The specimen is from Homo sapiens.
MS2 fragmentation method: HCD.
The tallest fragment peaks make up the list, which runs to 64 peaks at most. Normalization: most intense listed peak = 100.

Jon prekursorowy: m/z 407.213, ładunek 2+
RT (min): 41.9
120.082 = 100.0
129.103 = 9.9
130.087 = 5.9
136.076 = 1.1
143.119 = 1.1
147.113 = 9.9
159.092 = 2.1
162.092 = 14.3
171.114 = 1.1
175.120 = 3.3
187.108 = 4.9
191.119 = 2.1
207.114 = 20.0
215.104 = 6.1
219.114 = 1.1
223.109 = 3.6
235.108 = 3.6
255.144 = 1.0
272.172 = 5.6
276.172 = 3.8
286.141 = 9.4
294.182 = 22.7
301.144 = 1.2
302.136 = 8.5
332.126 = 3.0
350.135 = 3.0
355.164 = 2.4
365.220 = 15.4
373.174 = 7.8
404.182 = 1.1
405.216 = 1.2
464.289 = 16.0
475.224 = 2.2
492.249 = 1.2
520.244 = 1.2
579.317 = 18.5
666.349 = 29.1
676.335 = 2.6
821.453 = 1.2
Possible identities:
#1 FSDVAFK 99%
Calculated mass: 812.4069 Da | Share of listed intensity explained: 88% | Bond coverage: 6 of 6 | Protein's organism: Homo sapiens | Measured neutral mass: 812.411 Da | Order taken from the database: none
Labelled peaks:
ion	m/z
imm(F)	120.082
y1-H2O	129.103
y1-NH3	130.087
int. VA-CO	143.119
y1	147.113
int. VA	171.114
int. DV-CO	187.108
int. AF-CO	191.119
a2	207.114
int. DV	215.104
int. AF	219.114
b2	235.108
y2-H2O	276.172
int. DVA	286.141
y2	294.182
int. SDV	302.136
b3-H2O	332.126
b3	350.135
y3	365.220
int. SDVA	373.174
y4	464.289
a5	492.249
b5	520.244
y5	579.317
y6	666.349